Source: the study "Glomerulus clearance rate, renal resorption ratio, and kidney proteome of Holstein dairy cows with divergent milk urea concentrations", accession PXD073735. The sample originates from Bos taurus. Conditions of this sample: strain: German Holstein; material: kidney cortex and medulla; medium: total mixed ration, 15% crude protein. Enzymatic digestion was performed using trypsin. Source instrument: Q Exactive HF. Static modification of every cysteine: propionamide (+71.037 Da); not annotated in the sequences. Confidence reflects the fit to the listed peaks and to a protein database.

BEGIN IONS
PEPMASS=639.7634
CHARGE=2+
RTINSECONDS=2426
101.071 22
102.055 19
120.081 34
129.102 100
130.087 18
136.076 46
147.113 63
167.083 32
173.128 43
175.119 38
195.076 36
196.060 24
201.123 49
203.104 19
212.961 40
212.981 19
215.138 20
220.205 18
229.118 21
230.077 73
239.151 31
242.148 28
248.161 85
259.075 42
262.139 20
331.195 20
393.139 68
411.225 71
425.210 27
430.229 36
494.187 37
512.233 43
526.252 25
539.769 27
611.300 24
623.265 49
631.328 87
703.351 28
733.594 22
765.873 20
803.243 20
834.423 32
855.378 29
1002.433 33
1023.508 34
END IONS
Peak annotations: a1 = 102.055, immonium F = 120.081, y1-H2O = 129.102, y1-NH3 = 130.087, immonium Y = 136.076, y1 = 147.113, b2-H2O = 259.075, y2 = 262.139, y3 = 425.210, y4 = 512.233, y5 = 611.300, y7 = 855.378, y8 = 1002.433
Top candidate: EM(+15.99)FDEVSYDK
Assignment confidence: firm, 99%
Chemical formula: C55H79N11O22S; Share of listed intensity explained: 30%; Bond coverage: 7 of 9; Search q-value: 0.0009; Source protein: Aminopeptidase (ERAP1, A0AAA9S835); Residues: 442-451